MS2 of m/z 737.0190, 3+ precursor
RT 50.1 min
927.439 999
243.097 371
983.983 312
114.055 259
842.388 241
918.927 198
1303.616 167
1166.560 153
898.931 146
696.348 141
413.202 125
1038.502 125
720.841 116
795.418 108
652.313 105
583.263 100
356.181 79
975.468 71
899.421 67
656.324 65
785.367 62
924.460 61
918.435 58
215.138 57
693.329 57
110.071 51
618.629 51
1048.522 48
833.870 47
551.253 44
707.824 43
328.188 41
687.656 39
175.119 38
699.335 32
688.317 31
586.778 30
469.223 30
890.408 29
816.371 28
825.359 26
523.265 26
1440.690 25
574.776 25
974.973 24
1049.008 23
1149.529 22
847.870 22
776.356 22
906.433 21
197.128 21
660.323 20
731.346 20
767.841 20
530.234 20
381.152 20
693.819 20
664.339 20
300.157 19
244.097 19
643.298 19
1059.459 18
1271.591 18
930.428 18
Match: [Acetyl]-AELGLNEHHQNEVINYMR
How sure: firm, 99%
Formula: C94H145N29O31S; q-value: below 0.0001
Assigned peaks:
imm(H)	110.07
b1+	114.06
y1+	175.12
b2+	243.10
internal-ELG	300.16
a3+	328.19
b3+	356.18
internal-NEH	381.15
b4+	413.20
y3+	469.22
y9-H2O++	574.78
y4+	583.26
y15+++	618.63
b11++	643.30
y10++	652.31
y16+++	656.32
y5+	696.35
y17+++	699.34
b12++	707.82
y11++	720.84
parent-NH3+++	731.35
y12-H2O++	776.36
y12++	785.37
y6+	795.42
y13-NH3++	833.87
y13++	842.39
y14-NH3++	890.41
y14++	898.93
b8+	906.43
y15-H2O++	918.44
y15-NH3++	918.93
y7+	924.46
y15++	927.44
y16-H2O++	974.97
y16-NH3++	975.47
y16++	983.98
y8+	1038.50
y9-NH3+	1149.53
y9+	1166.56
y10+	1303.62
y11+	1440.69

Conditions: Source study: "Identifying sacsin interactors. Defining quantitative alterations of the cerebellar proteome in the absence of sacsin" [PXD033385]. Species listed for the study: Homo sapiens and Mus musculus. Sample conditions: strain: C57BL/6; material: cerebellum; genotype: wild type; extract: whole tissue lysate (8 M urea); method: Orbitrap Exploris 480. The protease used was trypsin. The peptide ions were fragmented by HCD.